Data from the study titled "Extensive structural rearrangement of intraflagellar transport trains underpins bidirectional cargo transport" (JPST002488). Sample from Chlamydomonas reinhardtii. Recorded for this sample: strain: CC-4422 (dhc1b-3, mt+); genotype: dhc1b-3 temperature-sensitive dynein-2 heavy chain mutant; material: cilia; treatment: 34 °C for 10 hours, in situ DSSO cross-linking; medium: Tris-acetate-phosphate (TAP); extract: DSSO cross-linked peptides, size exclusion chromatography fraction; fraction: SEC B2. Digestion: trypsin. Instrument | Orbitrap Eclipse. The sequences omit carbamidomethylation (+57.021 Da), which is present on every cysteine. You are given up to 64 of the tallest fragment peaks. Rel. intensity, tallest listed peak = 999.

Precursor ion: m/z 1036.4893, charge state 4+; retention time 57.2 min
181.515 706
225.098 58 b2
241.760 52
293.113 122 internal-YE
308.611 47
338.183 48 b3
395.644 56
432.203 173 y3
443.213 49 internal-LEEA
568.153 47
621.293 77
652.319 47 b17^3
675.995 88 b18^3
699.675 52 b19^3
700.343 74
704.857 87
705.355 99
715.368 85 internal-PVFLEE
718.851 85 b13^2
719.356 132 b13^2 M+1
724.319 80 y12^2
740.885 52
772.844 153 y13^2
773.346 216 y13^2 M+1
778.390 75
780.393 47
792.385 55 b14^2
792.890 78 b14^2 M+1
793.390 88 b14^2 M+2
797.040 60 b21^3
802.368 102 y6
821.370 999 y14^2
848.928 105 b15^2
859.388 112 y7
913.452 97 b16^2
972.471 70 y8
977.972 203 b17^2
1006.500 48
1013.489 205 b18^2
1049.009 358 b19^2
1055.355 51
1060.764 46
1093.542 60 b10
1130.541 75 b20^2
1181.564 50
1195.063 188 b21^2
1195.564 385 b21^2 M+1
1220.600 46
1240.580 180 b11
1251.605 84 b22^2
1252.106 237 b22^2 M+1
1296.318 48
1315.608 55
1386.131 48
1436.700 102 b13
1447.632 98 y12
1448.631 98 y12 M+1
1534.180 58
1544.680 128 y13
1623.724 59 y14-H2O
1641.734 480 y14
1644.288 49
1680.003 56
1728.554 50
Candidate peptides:
1) SHLVFSHEVGM[Oxidation]PVFLEEAAYELPPPSMCLGPSWPCR - firm, 99%
PTMs: oxidation on M11 | Elemental formula: C187H276N46O53S4 | Precursor mass error: +2.0 ppm | Explained intensity: 75% | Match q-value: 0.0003 | From protein: Calponin-homology (CH) domain-containing protein (CHLRE_17g704300v5, A0A2K3CP55) | Location: 1363-1398 | Taxon: Chlamydomonas reinhardtii | Order taken from the database: S1-H2, V4-G10, P12-V13, P25-C28, P31-W33, P34-R36